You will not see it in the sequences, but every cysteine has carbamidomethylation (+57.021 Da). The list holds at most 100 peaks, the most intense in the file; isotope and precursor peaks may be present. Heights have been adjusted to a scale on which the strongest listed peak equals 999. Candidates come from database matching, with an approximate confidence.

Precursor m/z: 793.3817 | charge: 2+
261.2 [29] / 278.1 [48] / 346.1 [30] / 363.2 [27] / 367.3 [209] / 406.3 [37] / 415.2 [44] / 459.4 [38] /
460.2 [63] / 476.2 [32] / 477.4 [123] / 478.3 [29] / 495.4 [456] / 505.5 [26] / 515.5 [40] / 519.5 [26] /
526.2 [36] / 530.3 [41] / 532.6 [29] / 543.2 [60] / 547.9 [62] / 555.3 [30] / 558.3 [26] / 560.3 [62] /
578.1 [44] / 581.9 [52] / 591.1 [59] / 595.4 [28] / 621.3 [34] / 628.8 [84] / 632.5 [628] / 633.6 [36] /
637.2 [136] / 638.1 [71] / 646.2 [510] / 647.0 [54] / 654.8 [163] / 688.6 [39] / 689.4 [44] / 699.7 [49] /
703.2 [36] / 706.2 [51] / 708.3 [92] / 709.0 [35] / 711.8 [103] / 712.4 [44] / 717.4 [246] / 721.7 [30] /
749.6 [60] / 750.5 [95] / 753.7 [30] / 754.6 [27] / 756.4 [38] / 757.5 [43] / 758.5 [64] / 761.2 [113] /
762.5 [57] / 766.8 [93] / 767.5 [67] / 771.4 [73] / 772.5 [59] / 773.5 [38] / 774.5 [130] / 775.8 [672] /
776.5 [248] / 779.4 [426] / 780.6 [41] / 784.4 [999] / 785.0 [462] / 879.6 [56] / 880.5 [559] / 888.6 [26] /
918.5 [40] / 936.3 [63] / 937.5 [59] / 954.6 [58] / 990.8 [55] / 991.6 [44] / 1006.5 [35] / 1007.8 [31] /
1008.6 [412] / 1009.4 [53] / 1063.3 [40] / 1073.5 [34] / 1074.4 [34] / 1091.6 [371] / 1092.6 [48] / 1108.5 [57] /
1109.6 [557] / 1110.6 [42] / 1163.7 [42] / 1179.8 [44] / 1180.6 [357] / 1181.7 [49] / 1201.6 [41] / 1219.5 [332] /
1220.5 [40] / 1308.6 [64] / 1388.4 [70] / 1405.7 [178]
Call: YNQATQTFHQWR[+6.0201], probability 99%
Chemical formula: C65[13C]6H98N22O20
Calculated mass: 1584.7529 Da
Precursor mass error: -2.6 ppm
Share of listed intensity explained: 55%
Cleavages seen: 11 of 11
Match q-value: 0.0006
Protein: Protein enabled homolog (Enah, Q03173)
Protein positions: 70-81
Identified fragments: 367.3 y2 +WR[+6.0201], 495.4 y3 +Q, 632.5 y4 +H, 779.4 y5 +F, 880.5 y6 +T, 1008.6 y7 +Q, 1109.6 y8 +T, 1180.6 y9 +A, 654.8 y10++ +Q, 711.8 y11++ +N, 278.1 b2 +YN, 406.3 b3 +Q, 954.6 b8, 1091.6 b9 +H, 1219.5 b10 +Q, 1405.7 b11 +W, 1163.7 y9-NH3, 261.2 b2-NH3, 460.2 b4-NH3, 560.3 b5-H2O, 689.4 b6-NH3, 1073.5 b9-H2O, 1074.4 b9-NH3, 1201.6 b10-H2O, 477.4 b4 or y3-H2O, 784.4 prec-H2O++, 633.6 y4 isotope, 780.6 y5 isotope, 1009.4 y7 isotope, 1110.6 y8 isotope, 1181.7 y9 isotope, 1220.5 b10 isotope

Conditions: The sample was obtained from Mus musculus. Protease used: trypsin. Source instrument: LTQ Orbitrap. Expect fragment mass errors of up to 0.5 m/z.